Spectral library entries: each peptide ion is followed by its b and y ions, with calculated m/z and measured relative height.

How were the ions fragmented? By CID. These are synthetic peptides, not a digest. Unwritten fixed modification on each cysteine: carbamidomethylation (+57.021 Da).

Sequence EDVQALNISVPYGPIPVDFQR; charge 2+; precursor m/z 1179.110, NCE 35
344.145	1	b3
450.246	1	y3
472.204	1	b4
543.241	1	b5
565.273	1	y4
596.311	1	y10++
644.838	1	y11++
656.325	2	b6
664.341	1	y5
694.372	1	y12++
761.394	13	y6
770.368	2	b7
794.430	1	y14++
851.452	1	y15++
874.478	1	y7
883.452	10	b8
943.512	1	y17++
970.484	2	b9
971.531	4	y8
1007.541	1	y18++
1028.552	9	y9
1057.076	1	y19++
1069.552	15	b10
1114.589	1	y20++
1166.605	1	b11
1191.616	1	y10
1288.668	100	y11
1329.668	2	b12
1386.690	1	b13
1387.737	7	y12
1474.769	15	y13
1483.743	1	b14
1587.853	4	y14
1596.827	4	b15
1701.896	4	y15
1792.948	1	b17
1814.980	1	y16
1886.017	1	y17
1907.975	1	b18

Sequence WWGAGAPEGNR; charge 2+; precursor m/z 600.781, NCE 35
175.119	1	y1
286.643	2	y5++
289.162	1	y2
322.162	1	y6++
346.183	8	y3
350.672	1	y7++
373.166	27	b2
386.191	1	y8++
414.702	1	y9++
430.187	9	b3
475.226	2	y4
501.224	12	b4
507.741	5	y10++
558.246	4	b5
572.279	68	y5
629.283	18	b6
643.316	8	y6
700.337	32	y7
726.336	1	b7
771.374	9	y8
828.396	100	y9
855.378	1	b8
912.400	1	b9
1014.475	3	y10
1026.443	1	b10

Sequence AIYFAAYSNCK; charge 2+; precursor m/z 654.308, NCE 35
185.128	1	b2
307.143	12	y2
348.192	24	b3
407.182	1	y7++
421.186	86	y3
480.716	2	y8++
495.260	22	b4
508.218	94	y4
562.247	93	y9++
566.297	56	b5
618.790	1	y10++
637.334	78	b6
671.282	95	y5
742.319	100	y6
800.398	70	b7
813.356	78	y7
887.430	58	b8
960.424	55	y8
1001.473	5	b9
1123.488	42	y9
1161.503	8	b10

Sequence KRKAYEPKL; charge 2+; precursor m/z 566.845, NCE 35
260.197	5	y2
285.203	3	b2
324.203	1	b5++
357.250	40	y3
413.298	2	b3
437.251	11	b7++
484.335	3	b4
486.292	2	y4
501.298	100	b8++
502.798	7	y8++
647.399	8	b5
649.356	1	y5
720.393	1	y6
776.441	97	b6
848.488	4	y7
873.494	2	b7
1001.589	1	b8
1004.589	1	y8

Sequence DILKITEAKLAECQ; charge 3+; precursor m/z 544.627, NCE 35
229.118	6	b2
292.194	1	b5++
307.107	17	y2
342.202	3	b3
374.687	1	y6++
407.239	1	b7++
410.205	1	y7++
436.150	19	y3
442.758	6	b8++
470.297	1	b4
474.726	1	y8++
506.806	13	b9++
507.187	13	y4
525.250	1	y9++
563.348	5	b10++
581.792	1	y10++
583.381	3	b5
598.866	42	b11++
620.271	9	y5
645.840	1	y11++
663.387	44	b12++
684.429	7	b6
702.382	30	y12++
743.403	100	b13++
748.366	2	y6
813.472	7	b7
819.403	1	y7
884.509	13	b8
948.445	1	y8
1012.604	1	b9
1049.493	1	y9
1125.688	1	b10
1162.577	1	y10
1196.725	1	b11
1325.767	1	b12

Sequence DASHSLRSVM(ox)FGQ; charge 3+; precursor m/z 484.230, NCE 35
147.076	16	y1
187.071	5	b2
204.098	4	y2
206.085	1	b4++
249.601	1	b5++
274.103	1	b3
306.143	1	b6++
351.166	5	y3
384.193	3	b7++
411.162	6	b4
420.705	7	y7++
427.709	13	b8++
498.194	3	b5
498.202	3	y4
520.763	1	y9++
550.761	31	b10++
589.293	1	y10++
597.270	3	y5
611.278	11	b6
624.296	36	b11++
632.809	2	y11++
652.806	100	b12++
668.327	1	y12++
684.302	1	y6
767.379	1	b7
840.403	2	y7
854.411	1	b8
1177.578	1	y10

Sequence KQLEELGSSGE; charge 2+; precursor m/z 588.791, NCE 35
205.082	22	y2
257.161	4	b2
292.114	24	y3
370.245	16	b3
371.211	4	b6++
379.146	12	y4
436.167	70	y5
443.237	1	b8++
486.753	2	b9++
499.287	33	b4
515.264	8	b10++
549.251	49	y6
628.330	47	b5
678.294	33	y7
741.414	100	b6
798.436	27	b7
807.337	27	y8
885.468	53	b8
920.421	13	y9
972.500	44	b9
1029.521	26	b10
1048.479	1	y10